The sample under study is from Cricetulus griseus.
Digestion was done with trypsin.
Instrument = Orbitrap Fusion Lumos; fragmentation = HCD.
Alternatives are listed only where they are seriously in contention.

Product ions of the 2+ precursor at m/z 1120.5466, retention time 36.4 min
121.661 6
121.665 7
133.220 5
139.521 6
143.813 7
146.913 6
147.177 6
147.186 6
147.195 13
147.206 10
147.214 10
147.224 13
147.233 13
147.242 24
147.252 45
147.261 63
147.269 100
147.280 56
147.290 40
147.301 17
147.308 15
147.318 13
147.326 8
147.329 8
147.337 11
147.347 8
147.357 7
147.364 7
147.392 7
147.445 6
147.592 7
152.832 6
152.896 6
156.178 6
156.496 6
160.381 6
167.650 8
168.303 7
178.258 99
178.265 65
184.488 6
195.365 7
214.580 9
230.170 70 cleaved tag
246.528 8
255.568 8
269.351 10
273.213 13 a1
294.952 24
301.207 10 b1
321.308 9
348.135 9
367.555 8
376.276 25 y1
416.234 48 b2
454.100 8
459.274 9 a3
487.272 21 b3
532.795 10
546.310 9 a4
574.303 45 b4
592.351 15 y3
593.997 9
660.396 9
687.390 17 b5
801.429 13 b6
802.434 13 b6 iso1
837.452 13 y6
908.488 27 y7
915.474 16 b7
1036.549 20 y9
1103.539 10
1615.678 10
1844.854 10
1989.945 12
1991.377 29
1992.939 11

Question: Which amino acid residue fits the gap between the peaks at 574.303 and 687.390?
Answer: They sit 113.087 apart, and that matches leucine or isoleucine (L/I) (residue mass 113.084).

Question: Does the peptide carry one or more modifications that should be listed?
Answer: Yes, the peptide bears a TMT 6/10/11-plex tag on the N-terminus, carbamidomethylation on C8 and a TMT 6/10/11-plex tag on K18.

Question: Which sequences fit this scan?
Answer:
* [TMT6plex]-ADASLNNC[Carbamidomethyl]EGAAGSTSEK[TMT6plex]	99%

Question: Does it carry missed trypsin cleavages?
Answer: Zero missed sites.

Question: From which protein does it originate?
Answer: AN1-type zinc finger protein 5 (Zfand5, G3IGW8), residues 69 to 86.

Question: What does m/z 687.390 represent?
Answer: At m/z 687.390: b5, corresponding to the first 5 residues (ADASL), charge 1+.